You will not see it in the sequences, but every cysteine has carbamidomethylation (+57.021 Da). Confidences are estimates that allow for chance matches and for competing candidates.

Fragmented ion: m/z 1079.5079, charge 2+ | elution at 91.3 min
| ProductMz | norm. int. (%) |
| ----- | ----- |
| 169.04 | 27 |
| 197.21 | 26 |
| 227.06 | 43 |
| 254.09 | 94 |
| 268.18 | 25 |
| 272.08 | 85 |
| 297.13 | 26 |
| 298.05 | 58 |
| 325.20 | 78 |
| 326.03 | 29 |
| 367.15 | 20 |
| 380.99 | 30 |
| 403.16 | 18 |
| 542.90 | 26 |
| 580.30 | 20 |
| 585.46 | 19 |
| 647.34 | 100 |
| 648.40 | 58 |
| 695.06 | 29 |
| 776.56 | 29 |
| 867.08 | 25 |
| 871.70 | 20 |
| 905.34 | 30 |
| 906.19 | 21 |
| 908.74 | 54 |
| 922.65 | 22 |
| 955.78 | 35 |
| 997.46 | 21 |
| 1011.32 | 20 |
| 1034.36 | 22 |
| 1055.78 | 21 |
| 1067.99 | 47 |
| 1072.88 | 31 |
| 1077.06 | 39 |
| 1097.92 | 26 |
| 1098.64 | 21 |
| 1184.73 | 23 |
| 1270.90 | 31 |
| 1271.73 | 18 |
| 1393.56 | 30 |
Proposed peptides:
1. GLTAPEATFSTCFGAPFMPR - 90%
Mass error: -0.5 ppm
Source protein: Phosphoenolpyruvate carboxykinase (ATP) (pckA, A9W382)
Residues: 388-407
Measured neutral mass: 2157.001 Da
Residues whose order the peaks leave open: G1-A4, P5-C12, F13-A15, P16-F17, M18-R20
Annotation:
254.09 b3-H2O or y2-H2O
272.08 y2 or b3
325.20 b4-H2O
403.16 y3
647.34 y5
905.34 y8-NH3
906.19 y8-NH3 isotope
908.74 y16²⁺
922.65 y8

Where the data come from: The biological material was derived from Methylorubrum extorquens PA1. Experimental condition: strain: PA1; material: bacterial cells; setting: in planta (Arabidopsis thaliana phyllosphere). Digestion enzyme: trypsin. Run on Orbitrap Fusion, fragmented with HCD. The fragment scans are low resolution (about ±0.5 m/z).